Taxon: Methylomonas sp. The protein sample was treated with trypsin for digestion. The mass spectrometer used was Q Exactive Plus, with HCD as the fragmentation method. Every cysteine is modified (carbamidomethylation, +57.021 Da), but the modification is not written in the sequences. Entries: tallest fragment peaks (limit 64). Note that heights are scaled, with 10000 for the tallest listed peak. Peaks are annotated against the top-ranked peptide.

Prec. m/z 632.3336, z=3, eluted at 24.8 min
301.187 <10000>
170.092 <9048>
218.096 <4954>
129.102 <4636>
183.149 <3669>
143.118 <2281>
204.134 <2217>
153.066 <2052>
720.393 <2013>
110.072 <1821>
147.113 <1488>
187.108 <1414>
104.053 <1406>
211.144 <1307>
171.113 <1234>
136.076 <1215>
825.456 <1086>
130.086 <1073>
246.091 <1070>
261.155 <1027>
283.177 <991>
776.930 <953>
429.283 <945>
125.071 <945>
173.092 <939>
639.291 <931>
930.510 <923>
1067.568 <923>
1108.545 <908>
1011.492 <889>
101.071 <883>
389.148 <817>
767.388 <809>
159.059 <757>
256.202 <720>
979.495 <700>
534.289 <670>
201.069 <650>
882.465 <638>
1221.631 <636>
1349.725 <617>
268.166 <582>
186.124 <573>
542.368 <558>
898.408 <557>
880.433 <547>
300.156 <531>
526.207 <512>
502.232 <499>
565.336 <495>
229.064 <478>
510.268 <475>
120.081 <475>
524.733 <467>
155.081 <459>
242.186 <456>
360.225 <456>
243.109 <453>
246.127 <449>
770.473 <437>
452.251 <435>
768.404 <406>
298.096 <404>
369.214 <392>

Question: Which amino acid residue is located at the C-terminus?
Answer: It is lysine (K).

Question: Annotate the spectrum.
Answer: [(104.053, "immonium M"), (110.072, "immonium H"), (129.102, "y1-H2O"), (130.086, "y1-NH3"), (143.118, "int LG-CO"), (147.113, "y1"), (155.081, "int PG"), (171.113, "int LG"), (183.149, "int PL-CO"), (186.124, "y2-H2O"), (187.108, "y2-NH3"), (204.134, "y2"), (211.144, "int PL"), (218.096, "a2"), (229.064, "b2-NH3"), (242.186, "int LK"), (246.091, "b2"), (268.166, "int PLG"), (283.177, "y3-H2O"), (298.096, "int HC"), (301.187, "y3"), (369.214, "int PLGT"), (389.148, "int CVE"), (429.283, "y4"), (502.232, "int CVEL"), (526.207, "int HCVE"), (534.289, "y9++"), (542.368, "y5"), (720.393, "y13++"), (770.473, "y7"), (776.930, "y14++"), (825.456, "y15++"), (882.465, "y16-NH3++"), (930.510, "y8"), (1067.568, "y9")]

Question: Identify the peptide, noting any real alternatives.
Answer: NMPLGTTLHCVELKPGK
Confidence: 99%

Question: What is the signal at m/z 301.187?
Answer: The identity of the m/z 301.187 peak is y3: the last 3 residues (PGK), charge 1+.

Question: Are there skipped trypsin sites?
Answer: Zero.

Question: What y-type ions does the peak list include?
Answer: y1, y2, y3, y4, y5, y7, y8, y9, y13, y14 and y15.

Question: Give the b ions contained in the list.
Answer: b2.